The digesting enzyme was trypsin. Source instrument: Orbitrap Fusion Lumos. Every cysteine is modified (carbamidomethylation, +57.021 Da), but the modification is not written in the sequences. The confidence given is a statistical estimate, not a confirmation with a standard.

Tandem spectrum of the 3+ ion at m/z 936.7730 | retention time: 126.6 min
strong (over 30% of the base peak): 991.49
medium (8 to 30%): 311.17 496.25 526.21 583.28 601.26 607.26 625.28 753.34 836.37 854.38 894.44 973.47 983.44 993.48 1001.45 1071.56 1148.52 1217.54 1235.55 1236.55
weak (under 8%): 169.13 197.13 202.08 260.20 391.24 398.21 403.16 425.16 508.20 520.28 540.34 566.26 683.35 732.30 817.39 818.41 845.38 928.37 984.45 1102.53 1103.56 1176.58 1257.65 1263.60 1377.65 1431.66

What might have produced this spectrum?
[+42.0106]-MNHTVQTFFSPVNSGQPPNYEMLK (0.99)

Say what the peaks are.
{"169.13": "int PV-CO", "197.13": "int PV", "202.08": "int NS", "260.20": "y2+", "311.17": "int PVN", "391.24": "y3+", "398.21": "int SPVN", "425.16": "b3+", "496.25": "y8++", "508.20": "b4-H2O+", "520.28": "y4+", "526.21": "b4+", "566.26": "b9-NH3++", "583.28": "int PVNSGQ", "601.26": "int PPNYE", "607.26": "b5-H2O+", "625.28": "b5+", "683.35": "y5+", "732.30": "int PPNYEM", "753.34": "b6+", "836.37": "b7-H2O+", "845.38": "b15++", "854.38": "b7+", "894.44": "y7+", "973.47": "y8-H2O+", "983.44": "b8-H2O+", "991.49": "y8+", "1001.45": "b8+", "1102.53": "y9-NH3+", "1148.52": "b9+", "1176.58": "y10+", "1217.54": "b10-H2O+", "1235.55": "b10+", "1236.55": "b10+ iso1", "1263.60": "y11+", "1377.65": "y12+", "1431.66": "b12+"}

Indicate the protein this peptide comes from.
Interferon-induced transmembrane protein 3 (IFITM3, Q01628), residues 1 to 24; the same sequence is also encoded elsewhere (other genes: 1).

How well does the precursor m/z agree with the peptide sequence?
m/z calculated: 936.7755. Resulting error: -2.7 ppm.

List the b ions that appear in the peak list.
b3, b4, b5, b6, b7, b8, b9, b10, b12 and b15.